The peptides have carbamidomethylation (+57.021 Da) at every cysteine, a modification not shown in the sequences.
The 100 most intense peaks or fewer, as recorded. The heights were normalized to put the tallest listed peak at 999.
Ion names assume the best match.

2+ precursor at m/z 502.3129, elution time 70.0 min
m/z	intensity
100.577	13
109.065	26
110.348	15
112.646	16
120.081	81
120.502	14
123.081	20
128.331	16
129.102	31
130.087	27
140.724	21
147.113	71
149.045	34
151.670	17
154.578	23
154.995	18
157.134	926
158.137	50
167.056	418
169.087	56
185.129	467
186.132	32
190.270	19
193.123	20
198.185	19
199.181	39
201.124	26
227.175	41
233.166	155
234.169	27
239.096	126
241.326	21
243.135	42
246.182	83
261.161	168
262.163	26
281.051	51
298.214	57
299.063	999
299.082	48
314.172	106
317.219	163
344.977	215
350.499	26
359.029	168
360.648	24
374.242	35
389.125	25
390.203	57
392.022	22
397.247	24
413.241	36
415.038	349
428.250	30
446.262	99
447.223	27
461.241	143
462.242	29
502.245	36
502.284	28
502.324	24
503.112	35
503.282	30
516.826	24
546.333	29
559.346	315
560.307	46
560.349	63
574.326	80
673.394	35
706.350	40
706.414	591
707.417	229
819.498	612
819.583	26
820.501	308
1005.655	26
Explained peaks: 147.113 = y1 | 246.182 = y2 | 317.219 = y3 | 446.262 = y4 | 559.346 = y5 | 706.414 = y6 | 819.498 = y7 | 185.129 = b2 | 298.214 = b3 | 129.102 = y1-H2O | 130.087 = y1-NH3 | 428.250 = y4-H2O | 157.134 = a2 | 199.181 = LL-CO internal | 227.175 = LL internal | 233.166 = LF-CO internal | 243.135 = LE internal | 261.161 = LF internal | 314.172 = LEA internal | 374.242 = LLF internal | 390.203 = FLE internal | 413.241 = LEAV internal | 461.241 = FLEA internal | 120.081 = immonium F | 158.137 = a2 isotope | 186.132 = b2 isotope | 234.169 = LF-CO internal isotope | 262.163 = LF internal isotope | 462.242 = FLEA internal isotope | 560.349 = y5 isotope | 707.417 = y6 isotope | 820.501 = y7 isotope
Best hit: ALLFLEAVK - confident, 99%
Modifications: none | Theoretical neutral mass: 1002.6114 Da | Backbone bonds with an ion: 7 of 8 | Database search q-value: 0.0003 | From protein: Erythrocyte membrane-associated antigen, putative (PBANKA_0801200, A0A509AI48) | Residues: 1646-1654 | Taxon: Plasmodium berghei | Residues the ladder does not order: A1-L2

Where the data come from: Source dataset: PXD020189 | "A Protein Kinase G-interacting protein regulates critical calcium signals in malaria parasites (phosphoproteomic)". Sampled organism(s): Plasmodium berghei ANKA. Protease: trypsin. Instrument | Orbitrap Fusion Lumos.